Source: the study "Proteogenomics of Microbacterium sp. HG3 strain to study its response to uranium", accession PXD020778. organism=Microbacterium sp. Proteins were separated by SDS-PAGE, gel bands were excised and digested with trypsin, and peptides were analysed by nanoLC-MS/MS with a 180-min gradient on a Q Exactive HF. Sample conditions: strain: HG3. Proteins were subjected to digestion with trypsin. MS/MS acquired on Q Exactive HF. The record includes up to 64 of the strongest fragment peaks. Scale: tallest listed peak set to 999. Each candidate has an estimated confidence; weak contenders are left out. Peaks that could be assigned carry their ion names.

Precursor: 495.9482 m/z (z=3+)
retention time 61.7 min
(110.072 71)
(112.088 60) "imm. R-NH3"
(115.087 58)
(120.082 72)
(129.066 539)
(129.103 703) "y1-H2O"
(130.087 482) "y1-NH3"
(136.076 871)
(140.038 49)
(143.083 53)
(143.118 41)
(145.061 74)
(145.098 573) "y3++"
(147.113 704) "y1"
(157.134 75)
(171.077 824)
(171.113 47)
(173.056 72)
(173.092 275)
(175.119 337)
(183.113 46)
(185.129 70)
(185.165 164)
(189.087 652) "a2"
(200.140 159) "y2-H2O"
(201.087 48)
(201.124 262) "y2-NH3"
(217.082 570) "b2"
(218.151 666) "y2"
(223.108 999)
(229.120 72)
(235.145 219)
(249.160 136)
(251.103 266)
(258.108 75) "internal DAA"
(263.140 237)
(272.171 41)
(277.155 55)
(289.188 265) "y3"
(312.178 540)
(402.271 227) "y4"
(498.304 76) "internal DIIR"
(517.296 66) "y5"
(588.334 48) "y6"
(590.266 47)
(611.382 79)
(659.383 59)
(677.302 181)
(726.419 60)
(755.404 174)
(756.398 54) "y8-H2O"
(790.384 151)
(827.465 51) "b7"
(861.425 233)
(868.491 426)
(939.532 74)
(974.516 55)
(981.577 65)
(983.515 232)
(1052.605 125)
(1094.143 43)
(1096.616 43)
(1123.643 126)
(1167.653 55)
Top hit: TDIIRLDAADLAAK
Confidence: near certain, 99%
Lower-ranked matches: none
PTMs: none
Chemical formula: C64H112N18O22
Explained intensity: 40%
Bonds covered: 8 of 13
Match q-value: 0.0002
Precursor neutral mass: 1484.823 Da
Another precursor seems to contribute: SYVYLALSYDHR (3+, m/z 496.25): 175.119 [y1] | 251.103 [b2] | 312.178 [y2] | 590.266 [y4] | 677.302 [y5] | 790.384 [y6] | 861.425 [y7]